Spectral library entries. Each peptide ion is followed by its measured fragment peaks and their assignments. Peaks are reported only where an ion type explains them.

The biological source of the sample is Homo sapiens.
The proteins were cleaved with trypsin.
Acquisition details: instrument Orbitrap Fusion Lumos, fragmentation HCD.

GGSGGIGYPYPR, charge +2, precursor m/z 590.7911
979.49  122 y9, 922.48  179 y8, 865.45  128 y7, 752.37  999 y6, 695.35  101 y5, 631.29  75 b8-H2O, 532.29  532 y4, 411.20  46 b6-H2O,
316.13  93 b5, 298.11  77 b5-H2O, 272.17  103 y2, 255.14  65 y2-NH3, 241.10  47 b4-H2O, 184.07  51 b3-H2O, 175.12  87 y1, 145.06  35 GS internal,
136.08  128 imm Y, 115.05  35 b2
Match probability: 99%